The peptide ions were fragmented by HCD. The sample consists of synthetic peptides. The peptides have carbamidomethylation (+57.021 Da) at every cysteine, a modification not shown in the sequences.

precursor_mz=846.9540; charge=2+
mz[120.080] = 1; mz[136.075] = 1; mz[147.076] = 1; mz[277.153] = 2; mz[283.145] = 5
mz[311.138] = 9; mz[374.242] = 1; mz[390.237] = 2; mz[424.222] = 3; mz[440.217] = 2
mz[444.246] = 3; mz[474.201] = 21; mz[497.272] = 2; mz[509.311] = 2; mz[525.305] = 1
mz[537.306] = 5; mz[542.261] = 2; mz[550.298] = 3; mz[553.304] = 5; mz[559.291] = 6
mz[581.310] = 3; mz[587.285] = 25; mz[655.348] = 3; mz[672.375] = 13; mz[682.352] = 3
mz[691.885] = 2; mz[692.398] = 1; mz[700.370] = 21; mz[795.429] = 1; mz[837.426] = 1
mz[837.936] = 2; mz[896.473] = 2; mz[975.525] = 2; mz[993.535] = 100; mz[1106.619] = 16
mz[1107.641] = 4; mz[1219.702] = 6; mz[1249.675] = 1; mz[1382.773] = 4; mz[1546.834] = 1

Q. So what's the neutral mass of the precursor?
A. Taking the proton mass 1.00728 off the m/z and then multiplying by 2 gives 1691.893 Da.

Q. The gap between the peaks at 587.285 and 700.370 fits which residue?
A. Measured gap 113.085 versus residue mass 113.084: a match to leucine or isoleucine (L/I).

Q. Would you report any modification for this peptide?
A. None.

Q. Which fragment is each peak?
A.
120.08	immonium F
136.08	immonium Y
147.08	y1+
277.15	YL internal
283.15	a2+
311.14	b2+
390.24	YLL internal
440.22	YYL internal
444.25	y4+
474.20	b3+
497.27	y9++
550.30	PTLTH internal
553.30	YYLL internal
559.29	a4+
581.31	y5+
587.29	b4+
672.38	a5+
682.35	y6+
691.89	y12++
700.37	b5+
795.43	y7+
975.53	y9-H2O+
993.54	y9+
1106.62	y10+
1219.70	y11+
1382.77	y12+
1546.83	b13+

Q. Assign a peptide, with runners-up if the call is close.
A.
- FYYLLPTLTHPSIQ	very high, 99%

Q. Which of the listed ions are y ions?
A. y1, y4, y5, y6, y7, y9, y10, y11 and y12.